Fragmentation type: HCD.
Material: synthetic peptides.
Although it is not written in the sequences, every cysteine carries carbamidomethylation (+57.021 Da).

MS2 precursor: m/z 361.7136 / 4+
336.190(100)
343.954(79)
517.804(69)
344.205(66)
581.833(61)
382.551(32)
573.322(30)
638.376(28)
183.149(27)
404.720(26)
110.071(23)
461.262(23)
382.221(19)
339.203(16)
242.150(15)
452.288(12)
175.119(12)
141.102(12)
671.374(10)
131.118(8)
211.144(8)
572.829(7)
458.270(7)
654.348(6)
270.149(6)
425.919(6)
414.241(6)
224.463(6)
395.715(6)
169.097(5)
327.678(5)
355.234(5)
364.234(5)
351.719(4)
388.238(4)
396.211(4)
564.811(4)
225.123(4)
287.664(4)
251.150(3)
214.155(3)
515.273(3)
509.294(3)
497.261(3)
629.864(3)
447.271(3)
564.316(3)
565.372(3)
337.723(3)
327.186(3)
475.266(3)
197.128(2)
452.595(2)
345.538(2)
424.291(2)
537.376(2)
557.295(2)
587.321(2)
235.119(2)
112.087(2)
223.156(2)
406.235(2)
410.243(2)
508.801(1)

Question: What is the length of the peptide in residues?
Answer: Length: 12 residues.

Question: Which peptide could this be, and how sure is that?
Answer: APLQLLHPWGRR
Estimated confidence: 0.99
Next best: none found

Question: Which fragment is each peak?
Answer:
336.190: y5^2
343.954: y11^4
517.804: y8^2
344.205: y11^4+i
581.833: y9^2
573.322: y9-NH3^2
638.376: y10^2
183.149: internal PL-CO
404.720: y6^2
110.071: imm. H
461.262: y7^2
339.203: internal PLQ
242.150: internal LQ
452.288: internal PLQL
175.119: y1
141.102: a2
671.374: y5
211.144: internal PL
458.270: y11^3
654.348: y5-NH3
270.149: y6^3
425.919: y10^3
224.463: y5^3
169.097: b2
327.678: y5-NH3^2
355.234: internal LQL
364.234: internal LLH
388.238: y3
396.211: y6-NH3^2
287.664: y4^2
251.150: internal LH
214.155: internal LQ-CO
509.294: y8-NH3^2
497.261: internal PWGR
629.864: y10-NH3^2
565.372: internal PLQLL
345.538: y8^3
557.295: y4-NH3
235.119: internal HP
112.087: imm. R-NH3
223.156: internal LH-CO
410.243: b4